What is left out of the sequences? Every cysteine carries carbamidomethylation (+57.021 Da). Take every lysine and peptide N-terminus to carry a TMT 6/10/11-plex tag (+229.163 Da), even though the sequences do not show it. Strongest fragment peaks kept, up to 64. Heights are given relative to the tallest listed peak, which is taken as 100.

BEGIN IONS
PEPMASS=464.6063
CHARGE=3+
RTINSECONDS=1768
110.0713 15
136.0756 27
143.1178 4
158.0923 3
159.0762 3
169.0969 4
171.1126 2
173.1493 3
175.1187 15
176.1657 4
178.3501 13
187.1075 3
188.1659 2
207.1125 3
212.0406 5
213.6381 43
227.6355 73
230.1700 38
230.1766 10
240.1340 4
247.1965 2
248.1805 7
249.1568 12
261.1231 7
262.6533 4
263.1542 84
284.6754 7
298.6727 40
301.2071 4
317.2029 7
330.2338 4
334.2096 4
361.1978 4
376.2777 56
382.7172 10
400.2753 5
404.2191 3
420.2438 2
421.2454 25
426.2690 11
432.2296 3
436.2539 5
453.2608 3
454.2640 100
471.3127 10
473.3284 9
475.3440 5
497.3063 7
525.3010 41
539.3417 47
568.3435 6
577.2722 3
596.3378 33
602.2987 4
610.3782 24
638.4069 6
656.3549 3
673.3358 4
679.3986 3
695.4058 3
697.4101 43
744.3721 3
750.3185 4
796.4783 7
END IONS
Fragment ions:
376.2777 → y1+
539.3417 → y2+
610.3782 → y3+
697.4101 → y4+
796.4783 → y5+
317.2029 → b1+
454.2640 → b2+
227.6355 → b2++
525.3010 → b3+
263.1542 → b3++
596.3378 → b4+
298.6727 → b4++
695.4058 → b5+
679.3986 → y4-H2O+
436.2539 → b2-H2O+
382.7172 → b6-H2O++
426.2690 → a2+
497.3063 → a3+
568.3435 → a4+
143.1178 → internal AV-CO
159.0762 → internal SA
169.0969 → internal VS-H2O
171.1126 → internal AV
187.1075 → internal VS
110.0713 → H immonium
136.0756 → Y immonium
230.1700 → tag ion
Proposed peptide: SHAAVSAYK
Confidence in the match: 99%
Runners-up: none close
Modified residues: only the fixed ones | Elemental formula: C57[13C]8H104N14[15N]2O17 | Matched intensity: 74% | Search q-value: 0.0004 | Precursor neutral mass: 1390.797 Da | Termini: one end was not made by the enzyme

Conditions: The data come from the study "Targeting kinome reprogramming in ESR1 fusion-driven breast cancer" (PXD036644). Species in the dataset: Homo sapiens and Mus musculus. The sample: material: patient-derived xenograft tumor; clinical group: ER-positive breast cancer; fraction: 05. Protein cleavage by trypsin. Spectra were recorded on LTQ Orbitrap using HCD fragmentation.